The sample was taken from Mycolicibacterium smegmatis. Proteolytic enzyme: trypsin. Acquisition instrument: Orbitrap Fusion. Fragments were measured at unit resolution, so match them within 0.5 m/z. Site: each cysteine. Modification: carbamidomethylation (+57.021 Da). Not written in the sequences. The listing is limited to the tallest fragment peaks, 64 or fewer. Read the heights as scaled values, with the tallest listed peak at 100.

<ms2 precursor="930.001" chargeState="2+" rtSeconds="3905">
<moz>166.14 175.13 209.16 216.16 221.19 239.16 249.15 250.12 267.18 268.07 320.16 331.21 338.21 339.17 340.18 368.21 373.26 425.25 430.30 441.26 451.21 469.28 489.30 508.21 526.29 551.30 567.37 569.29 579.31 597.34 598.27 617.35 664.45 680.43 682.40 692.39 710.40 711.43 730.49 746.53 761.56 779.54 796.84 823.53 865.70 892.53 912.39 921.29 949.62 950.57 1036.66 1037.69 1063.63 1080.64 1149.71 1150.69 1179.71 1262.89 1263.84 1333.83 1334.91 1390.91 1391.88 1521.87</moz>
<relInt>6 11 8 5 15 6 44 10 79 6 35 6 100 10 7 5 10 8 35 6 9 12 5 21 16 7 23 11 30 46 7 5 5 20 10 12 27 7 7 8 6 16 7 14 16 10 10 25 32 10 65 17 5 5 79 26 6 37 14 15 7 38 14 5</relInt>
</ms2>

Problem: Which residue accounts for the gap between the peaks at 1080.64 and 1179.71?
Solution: Gap of 99.07 observed, consistent with residue mass 99.07 for valine (V).

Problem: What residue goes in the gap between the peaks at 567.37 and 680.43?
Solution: Here the gap is 113.06, a match for leucine or isoleucine (L/I) with its residue mass of 113.08.

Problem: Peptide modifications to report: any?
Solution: Nope.

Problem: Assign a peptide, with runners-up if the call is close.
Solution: EHAMGAILSGIVLHGPTR
Posterior probability: 99%
Runners-up: -

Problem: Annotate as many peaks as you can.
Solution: y1 (175.13); a2 (239.16); b2-H2O (249.15); b2 (267.18); b3-H2O (320.16); b3 (338.21); y3 (373.26); y4 (430.30); a4 (441.26); b4-H2O (451.21); b4 (469.28); b5-H2O (508.21); b5 (526.29); y5 (567.37); a6 (569.29); b6-H2O (579.31); b6 (597.34); b6 isotope (598.27); y6 (680.43); a7 (682.40); b7-H2O (692.39); b7 (710.40); b7 isotope (711.43); y7 (779.54); b8 (823.53); y17++ (865.70); y8 or b9-H2O (892.53); p-H2O++ (921.29); y9 (949.62); y9 isotope (950.57); y10 (1036.66); y10 isotope (1037.69); b11-NH3 (1063.63); b11 (1080.64); y11 (1149.71); y11 isotope (1150.69); b12 (1179.71); y12 (1262.89); y12 isotope (1263.84); y13 (1333.83); y13 isotope (1334.91); y14 (1390.91); y14 isotope (1391.88); y15 (1521.87)

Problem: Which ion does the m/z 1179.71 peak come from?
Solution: The identity of the m/z 1179.71 peak is b12: the first 12 residues (EHAMGAILSGIV), charge 1+.

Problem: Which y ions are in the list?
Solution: y1, y3, y4, y5, y6, y7, y9, y10, y11, y12, y13, y14, y15 and y17.